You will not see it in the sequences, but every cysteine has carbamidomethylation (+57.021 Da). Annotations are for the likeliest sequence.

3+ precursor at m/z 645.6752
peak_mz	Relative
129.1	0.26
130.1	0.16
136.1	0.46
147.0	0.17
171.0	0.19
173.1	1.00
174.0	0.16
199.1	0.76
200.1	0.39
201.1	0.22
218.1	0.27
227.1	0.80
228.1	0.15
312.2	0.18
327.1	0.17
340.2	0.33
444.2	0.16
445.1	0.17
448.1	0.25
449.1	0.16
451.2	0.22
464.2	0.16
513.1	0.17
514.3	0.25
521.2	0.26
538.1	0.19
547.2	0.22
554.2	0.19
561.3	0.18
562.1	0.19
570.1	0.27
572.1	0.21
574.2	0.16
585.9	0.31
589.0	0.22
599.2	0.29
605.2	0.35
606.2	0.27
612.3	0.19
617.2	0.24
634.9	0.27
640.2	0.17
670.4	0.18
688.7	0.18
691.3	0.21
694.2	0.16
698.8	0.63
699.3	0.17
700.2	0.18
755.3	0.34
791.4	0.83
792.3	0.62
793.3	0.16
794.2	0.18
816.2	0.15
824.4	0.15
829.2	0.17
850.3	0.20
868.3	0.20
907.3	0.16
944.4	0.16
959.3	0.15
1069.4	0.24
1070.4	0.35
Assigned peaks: y1 (147.0), y2 (218.1), y4 (448.1), y5 (547.2), y6 (694.2), y7 (791.4), y9 (1069.4), y10^2 (599.2), y12^2 (698.8), y13^2 (755.3), b11-18^2 (612.3), a2 (173.1), Y immonium (136.1)
Assignment: SIPELPTKYDPFVTEAK - 99%
Mods: none
Calculated monoisotopic mass: 1934.0037 Da
Share of listed intensity explained: 29%
Bonds covered: 10 of 16
Source protein: Valine--tRNA ligase (valS, Q10YZ0)
Position in protein: 4-20
Taxon: Trichodesmium erythraeum
Neutral mass: 1934.004 Da
Order not shown by the fragments: S1-E4, P6-T7, Y9-D10, T14-E15

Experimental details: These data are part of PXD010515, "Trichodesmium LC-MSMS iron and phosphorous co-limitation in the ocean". The sample analysed here came from Trichodesmium erythraeum IMS101. Sample details: strain: IMS101. Peptides were produced with trypsin as the protease. MS used: Orbitrap Fusion. Fragments were measured at unit resolution, so match them within 0.5 m/z.